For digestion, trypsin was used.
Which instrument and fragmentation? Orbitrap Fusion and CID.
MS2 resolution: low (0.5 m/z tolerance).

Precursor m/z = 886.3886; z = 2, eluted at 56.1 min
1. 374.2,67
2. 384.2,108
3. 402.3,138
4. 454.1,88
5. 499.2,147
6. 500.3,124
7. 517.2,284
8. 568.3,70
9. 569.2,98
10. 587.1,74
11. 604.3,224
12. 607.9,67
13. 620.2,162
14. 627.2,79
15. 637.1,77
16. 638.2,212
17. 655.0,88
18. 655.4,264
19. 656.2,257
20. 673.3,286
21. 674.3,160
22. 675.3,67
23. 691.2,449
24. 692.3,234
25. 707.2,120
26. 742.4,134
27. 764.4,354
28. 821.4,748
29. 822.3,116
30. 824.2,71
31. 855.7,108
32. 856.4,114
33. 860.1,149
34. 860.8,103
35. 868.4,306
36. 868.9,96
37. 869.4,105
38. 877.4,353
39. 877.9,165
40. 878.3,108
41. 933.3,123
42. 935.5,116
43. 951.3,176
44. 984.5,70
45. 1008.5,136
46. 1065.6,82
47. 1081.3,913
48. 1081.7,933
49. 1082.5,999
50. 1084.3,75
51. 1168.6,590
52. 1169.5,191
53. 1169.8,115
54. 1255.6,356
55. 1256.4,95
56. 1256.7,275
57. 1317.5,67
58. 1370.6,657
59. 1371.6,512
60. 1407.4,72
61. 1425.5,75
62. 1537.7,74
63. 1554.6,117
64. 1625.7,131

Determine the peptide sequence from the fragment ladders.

Precursor (2+) at m/z 886.3886: neutral mass 1770.763 Da.

y series, read from the C-terminus, beginning at water plus a proton (19.018):
y? 620.2: +601.2 = an unassigned stretch
y? 707.2: +87.0 = S
y? 764.4: +57.2 = G
y? 821.4: +57.0 = G
y? 984.5: +163.1 = Y
y? 1081.7: +97.2 = P
y? 1168.6: +86.9 = S
y? 1255.6: +87.0 = S
y? 1370.6: +115.0 = D
Spacing between the final y ion and MH+: 401.2 = an unassigned stretch

b series read N-terminus first; origin at a proton (1.007):
b? 402.3: +401.3 = an unassigned stretch
b? 517.2: +114.9 = D
b? 604.3: +87.1 = S
b? 691.2: +86.9 = S
b? 951.3: +260.1 = a gap, perhaps E + M, or F + L/I, or L/I + M(+15.99), or P + Y
b? 1008.5: +57.2 = G
b? 1065.6: +57.1 = G
b? 1425.5: +359.9 = an unassigned stretch
b? 1554.6: +129.1 = E
b? 1625.7: +71.1 = A
MH+ - H2O - last b ion: 128.1 = K/Q

Across the two ladders, b 1425.5 to the complement of y 620.2: 272.9 = a gap, perhaps C(+57.02) + L/I, or S + W

These singly charged ions give only part of the sequence: (401.3 Da)DSSPYGGS(272.9 Da)EA(K/Q).

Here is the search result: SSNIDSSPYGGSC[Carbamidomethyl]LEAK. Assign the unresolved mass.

The gap of 401.3 is SSNI, calculated 401.191.
The gap of 272.9 is C[Carbamidomethyl]L, calculated 273.115.
Peptide mass: 1770.773 Da (calculated).

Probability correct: 99%
Peak identities: 374.2 [a4] | 384.2 [b4-H2O] | 402.3 [b4] | 499.2 [b5-H2O] | 517.2 [b5] | 587.1 [b6-NH3] | 604.3 [b6] | 620.2 [y5] | 673.3 [b7-H2O] | 691.2 [b7] | 692.3 [b7 isotope] | 707.2 [y6] | 742.4 [y14^2+] | 764.4 [y7] | 821.4 [y8] | 822.3 [y8 isotope] | 877.4 [prec-H2O^2+] | 933.3 [b9-H2O] | 951.3 [b9] | 984.5 [y9] | 1008.5 [b10] | 1065.6 [b11] | 1081.7 [y10] | 1168.6 [y11] | 1169.5 [y11 isotope] | 1255.6 [y12] | 1370.6 [y13] | 1371.6 [y13 isotope] | 1407.4 [b14-H2O] | 1425.5 [b14] | 1537.7 [b15-NH3] | 1554.6 [b15] | 1625.7 [b16]